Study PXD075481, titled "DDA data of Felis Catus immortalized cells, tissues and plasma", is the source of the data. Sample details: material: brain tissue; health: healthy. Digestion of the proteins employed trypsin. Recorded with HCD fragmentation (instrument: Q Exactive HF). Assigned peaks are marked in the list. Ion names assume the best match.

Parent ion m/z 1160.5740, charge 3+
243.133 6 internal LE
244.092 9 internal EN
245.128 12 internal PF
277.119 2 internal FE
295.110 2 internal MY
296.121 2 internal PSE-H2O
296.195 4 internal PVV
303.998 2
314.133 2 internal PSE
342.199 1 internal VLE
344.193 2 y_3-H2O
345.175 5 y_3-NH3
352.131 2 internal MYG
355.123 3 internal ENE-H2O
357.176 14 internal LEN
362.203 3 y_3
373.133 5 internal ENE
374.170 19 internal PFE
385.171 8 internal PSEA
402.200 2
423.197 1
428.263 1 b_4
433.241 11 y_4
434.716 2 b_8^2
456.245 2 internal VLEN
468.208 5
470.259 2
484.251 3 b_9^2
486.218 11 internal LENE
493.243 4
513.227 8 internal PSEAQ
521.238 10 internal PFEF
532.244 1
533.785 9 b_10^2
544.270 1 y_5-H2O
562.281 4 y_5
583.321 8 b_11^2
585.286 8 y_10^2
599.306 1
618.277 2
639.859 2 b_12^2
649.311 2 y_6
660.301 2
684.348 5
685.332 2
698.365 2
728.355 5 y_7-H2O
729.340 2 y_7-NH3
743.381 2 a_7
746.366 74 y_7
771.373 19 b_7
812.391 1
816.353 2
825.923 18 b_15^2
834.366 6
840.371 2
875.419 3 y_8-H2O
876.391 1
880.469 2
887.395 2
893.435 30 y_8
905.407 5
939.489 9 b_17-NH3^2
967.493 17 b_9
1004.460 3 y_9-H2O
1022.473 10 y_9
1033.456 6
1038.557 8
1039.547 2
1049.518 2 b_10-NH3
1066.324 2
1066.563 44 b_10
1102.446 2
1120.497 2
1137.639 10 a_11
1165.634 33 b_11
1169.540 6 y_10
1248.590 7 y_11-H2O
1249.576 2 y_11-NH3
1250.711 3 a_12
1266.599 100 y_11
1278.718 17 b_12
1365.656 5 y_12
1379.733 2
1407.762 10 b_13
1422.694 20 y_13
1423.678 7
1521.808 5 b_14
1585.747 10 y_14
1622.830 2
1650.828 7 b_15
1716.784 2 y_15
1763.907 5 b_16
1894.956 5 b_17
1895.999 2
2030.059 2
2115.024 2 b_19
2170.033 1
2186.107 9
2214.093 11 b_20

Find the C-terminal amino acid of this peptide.
Lysine (K).

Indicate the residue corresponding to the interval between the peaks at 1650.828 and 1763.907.
The match is leucine or isoleucine (L/I): gap 113.079, residue mass 113.084.

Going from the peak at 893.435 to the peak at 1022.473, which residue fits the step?
The difference is 129.038, which corresponds to glutamate (E), residue mass 129.043.

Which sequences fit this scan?
1) SAIRDNNPVVVLENELMYGVPFEFPSEAQSK (prob. 0.99)

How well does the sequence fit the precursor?
m/z calculated: 1160.5766. Resulting error: -2.2 ppm.

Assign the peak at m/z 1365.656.
The m/z 1365.656 peak is y_12, meaning the last 12 residues (VPFEFPSEAQSK), charge 1+.

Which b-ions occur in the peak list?
b4, b7, b8, b9, b10, b11, b12, b13, b14, b15, b16, b17, b19 and b20.

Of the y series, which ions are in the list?
y3, y4, y5, y6, y7, y8, y9, y10, y11, y12, y13, y14 and y15.